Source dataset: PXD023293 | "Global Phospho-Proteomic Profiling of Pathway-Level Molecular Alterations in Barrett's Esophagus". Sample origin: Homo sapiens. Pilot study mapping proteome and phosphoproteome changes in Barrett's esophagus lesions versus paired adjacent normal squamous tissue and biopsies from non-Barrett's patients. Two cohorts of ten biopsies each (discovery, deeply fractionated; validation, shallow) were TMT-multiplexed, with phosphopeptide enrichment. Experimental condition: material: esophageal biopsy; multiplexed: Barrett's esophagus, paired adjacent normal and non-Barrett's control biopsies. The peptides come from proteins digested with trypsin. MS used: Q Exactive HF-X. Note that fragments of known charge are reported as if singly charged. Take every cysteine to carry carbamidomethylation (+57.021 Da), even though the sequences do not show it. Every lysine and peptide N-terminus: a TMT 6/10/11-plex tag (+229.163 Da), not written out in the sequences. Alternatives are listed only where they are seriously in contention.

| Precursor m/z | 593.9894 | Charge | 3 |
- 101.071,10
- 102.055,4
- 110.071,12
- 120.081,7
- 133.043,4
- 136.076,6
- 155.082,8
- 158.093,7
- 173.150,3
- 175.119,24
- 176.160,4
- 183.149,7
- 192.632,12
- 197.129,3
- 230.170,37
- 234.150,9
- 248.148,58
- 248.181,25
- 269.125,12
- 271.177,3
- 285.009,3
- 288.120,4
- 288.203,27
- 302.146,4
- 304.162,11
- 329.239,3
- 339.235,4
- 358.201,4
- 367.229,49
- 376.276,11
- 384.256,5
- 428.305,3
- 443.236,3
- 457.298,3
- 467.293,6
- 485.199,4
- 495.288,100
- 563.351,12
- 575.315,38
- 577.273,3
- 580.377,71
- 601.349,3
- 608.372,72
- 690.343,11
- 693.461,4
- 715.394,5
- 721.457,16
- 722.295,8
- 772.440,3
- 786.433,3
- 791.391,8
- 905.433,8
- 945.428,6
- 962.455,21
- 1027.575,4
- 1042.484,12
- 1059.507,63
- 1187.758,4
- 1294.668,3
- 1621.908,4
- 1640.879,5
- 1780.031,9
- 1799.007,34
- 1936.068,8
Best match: HQILPGNTDSAEIR
Probability correct: 99%
Competing matches: none
PTMs: only the fixed ones; Formula: C73[13C]4H127N22[15N]O25; Precursor error: -0.8 ppm; Bond coverage: 11 of 13; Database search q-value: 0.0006; From protein: Collagen alpha-1(VII) chain (COL7A1, Q02388); Residues: 819-832; Taxon: Homo sapiens; Observed mass: 1778.946 Da; Stretches of unproven order: S10-E12
Peaks accounted for:
| m/z | ion |
|---|---|
| 101.071 | imm Q |
| 102.055 | imm E |
| 110.071 | imm H |
| 155.082 | internal-PG |
| 158.093 | y1-NH3 |
| 175.119 | y1 |
| 230.170 | whole tag |
| 248.148 | b2++ |
| 269.125 | internal-PGN |
| 271.177 | y2-NH3 |
| 288.120 | internal-SAE |
| 288.203 | y2 |
| 339.235 | a1 |
| 367.229 | b1 |
| 467.293 | a2 |
| 485.199 | internal-PGNTD |
| 495.288 | b2 |
| 575.315 | y5 |
| 580.377 | a3 |
| 608.372 | b3 |
| 690.343 | y6 |
| 693.461 | a4 |
| 721.457 | b4 |
| 791.391 | y7 |
| 905.433 | y8 |
| 945.428 | y9-NH3 |
| 962.455 | y9 |
| 1042.484 | y10-NH3 |
| 1059.507 | y10 |